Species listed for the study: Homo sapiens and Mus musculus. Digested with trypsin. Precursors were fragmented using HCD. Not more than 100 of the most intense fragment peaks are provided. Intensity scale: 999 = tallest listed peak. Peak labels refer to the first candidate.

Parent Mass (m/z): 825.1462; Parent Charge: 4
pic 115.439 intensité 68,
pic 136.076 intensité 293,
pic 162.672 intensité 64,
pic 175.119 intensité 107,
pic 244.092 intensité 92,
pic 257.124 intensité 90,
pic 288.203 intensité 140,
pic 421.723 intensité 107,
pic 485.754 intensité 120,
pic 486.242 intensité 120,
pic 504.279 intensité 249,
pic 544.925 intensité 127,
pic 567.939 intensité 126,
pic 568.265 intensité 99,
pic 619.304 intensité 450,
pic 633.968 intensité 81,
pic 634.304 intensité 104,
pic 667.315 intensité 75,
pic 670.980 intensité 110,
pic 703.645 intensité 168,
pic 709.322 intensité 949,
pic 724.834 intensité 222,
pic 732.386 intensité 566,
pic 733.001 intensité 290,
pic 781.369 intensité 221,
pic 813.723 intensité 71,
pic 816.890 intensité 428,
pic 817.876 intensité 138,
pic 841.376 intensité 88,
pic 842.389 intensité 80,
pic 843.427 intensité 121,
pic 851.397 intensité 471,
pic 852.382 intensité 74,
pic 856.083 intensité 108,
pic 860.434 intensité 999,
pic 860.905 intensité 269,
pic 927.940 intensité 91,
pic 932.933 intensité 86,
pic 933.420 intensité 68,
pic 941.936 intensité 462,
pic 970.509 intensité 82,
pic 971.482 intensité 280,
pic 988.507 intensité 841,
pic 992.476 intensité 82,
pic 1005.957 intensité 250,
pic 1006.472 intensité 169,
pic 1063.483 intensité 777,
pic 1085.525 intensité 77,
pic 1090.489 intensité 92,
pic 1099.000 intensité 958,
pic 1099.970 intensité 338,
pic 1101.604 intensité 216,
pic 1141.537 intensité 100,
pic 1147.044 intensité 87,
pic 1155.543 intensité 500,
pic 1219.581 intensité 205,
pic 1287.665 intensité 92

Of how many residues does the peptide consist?
The peptide is 28 residues long.

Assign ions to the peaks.
860.434,y7
1099.000,b19^2
709.322,b18^3
988.507,y8
1063.483,b18^2
732.386,y6
1155.543,b20^2
851.397,b15-H2O^2
941.936,b16^2
619.304,y5
816.890,b14^2
136.076,immonium Y
733.001,b19^3
971.482,y8-NH3
1005.957,b17^2
504.279,y4
724.834,b12^2
781.369,b13^2
1101.604,y9
1219.581,b21^2
288.203,y2
544.925,b14^3
843.427,y7-NH3
486.242,y8-NH3^2
485.754,y8-H2O^2
670.980,b17^3
175.119,y1
421.723,y7-H2O^2
1090.489,b19-NH3^2
244.092,int QD
1287.665,y11
257.124,int QQ
841.376,b7
1147.044,b20-NH3^2
932.933,b16-H2O^2
970.509,y8-H2O
667.315,b11^2
933.420,b16-NH3^2

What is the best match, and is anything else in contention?
[Gln->pyro-Glu]-QRSELEDRHQADIASYQDAIQQLDSELR (secure, 99%)

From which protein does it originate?
Neurofilament heavy polypeptide (Nefh, P19246, Mus musculus), residues 343 to 370.

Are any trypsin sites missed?
2, C-terminal to R2 and R8.

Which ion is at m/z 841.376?
Peak at m/z 841.376, assigned b7: the first 7 residues (QRSELED), charge 1+.